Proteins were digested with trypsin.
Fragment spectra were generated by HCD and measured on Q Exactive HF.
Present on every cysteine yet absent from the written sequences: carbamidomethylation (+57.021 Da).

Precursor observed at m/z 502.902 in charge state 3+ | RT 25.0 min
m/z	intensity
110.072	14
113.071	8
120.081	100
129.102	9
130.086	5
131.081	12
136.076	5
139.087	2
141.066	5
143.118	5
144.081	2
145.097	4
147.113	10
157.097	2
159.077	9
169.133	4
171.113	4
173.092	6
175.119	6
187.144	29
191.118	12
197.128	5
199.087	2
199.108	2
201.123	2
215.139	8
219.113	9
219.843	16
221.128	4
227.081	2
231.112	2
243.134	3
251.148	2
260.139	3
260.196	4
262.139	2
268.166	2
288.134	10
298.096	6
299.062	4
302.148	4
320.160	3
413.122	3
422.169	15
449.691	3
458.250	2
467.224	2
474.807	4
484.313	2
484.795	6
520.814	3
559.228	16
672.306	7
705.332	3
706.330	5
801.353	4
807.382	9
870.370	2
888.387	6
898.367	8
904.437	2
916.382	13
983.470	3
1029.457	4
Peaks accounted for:
mz,ion
147.11,y1 +K
262.14,y2 +D
422.17,y3 +C
559.23,y4 +H
672.31,y5 +L
801.35,y6 +E
916.38,y7 +S(fo)
1029.46,y8 +L
159.08,b2 +GT
706.33,b7
129.10,y1-H2O
130.09,y1-NH3
898.37,y7-H2O
449.69,y7-H2O++
141.07,b2-H2O
288.13,b3-H2O
131.08,a2
145.10,internal AT-CO
173.09,internal AT
187.14,internal TL-CO
191.12,internal FA-CO
197.13,internal TL-H2O
215.14,internal TL
219.11,internal FA
243.13,internal EL
251.15,internal LH
298.10,internal HC
302.15,internal TFA-H2O
320.16,internal TFA
413.12,internal HCD
110.07,imm H
120.08,imm F
Interpretation: GTFATLS(fo)ELHCDK [probable, 85%]
Mods: formylation on S7 | Calculated mass: 1505.6820 Da | Cleavages seen: 9 of 12 | Order not fixed by the main ion series: G1-T2, F3-T5